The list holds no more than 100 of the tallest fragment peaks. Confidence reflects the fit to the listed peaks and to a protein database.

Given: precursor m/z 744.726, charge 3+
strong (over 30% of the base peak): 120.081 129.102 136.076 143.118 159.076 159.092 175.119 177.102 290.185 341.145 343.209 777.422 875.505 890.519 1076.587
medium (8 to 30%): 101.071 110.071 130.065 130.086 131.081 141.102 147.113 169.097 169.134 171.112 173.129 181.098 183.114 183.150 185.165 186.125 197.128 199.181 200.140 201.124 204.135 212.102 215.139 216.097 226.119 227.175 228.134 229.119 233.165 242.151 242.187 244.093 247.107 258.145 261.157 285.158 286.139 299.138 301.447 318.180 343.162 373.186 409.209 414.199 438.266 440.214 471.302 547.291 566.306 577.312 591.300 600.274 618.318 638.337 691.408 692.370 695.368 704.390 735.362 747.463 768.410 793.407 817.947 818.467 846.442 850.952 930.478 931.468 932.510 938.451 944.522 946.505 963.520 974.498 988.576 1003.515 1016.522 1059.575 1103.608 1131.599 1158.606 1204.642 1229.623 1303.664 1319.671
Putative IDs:
1) ASPNEVVFLD(+57.02)DIGAYLKPAR (confidence 0.80)
2) ASPNEVVFLDD(+57.02)IGAYLKPAR (confidence 0.10)
The doubt is over which residue is modified.
Ions assigned (best match): 120.081 Imm-F | 131.081 a2 | 136.076 Imm-Y | 159.076 b2 | 175.119 y1 | 228.134 a3 | 242.151 int(IGA) | 286.139 int(DIG) | 341.145 int(PNE) | 343.162 int(NEV) | 343.209 y3 | 438.266 y8++ | 440.214 int(PNEV) | 471.302 y4 | 638.337 y11++ | 747.463 y6 | 768.410 y13++ | 817.947 y14++ | 875.505 y8 | 988.576 y9 | 1103.608 y10

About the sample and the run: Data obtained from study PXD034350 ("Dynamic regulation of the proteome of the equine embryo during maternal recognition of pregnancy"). Species of origin: Equus caballus. Sample conditions: material: embryo (conceptus). The proteins were cleaved with trypsin. Setup: Q Exactive HF, HCD.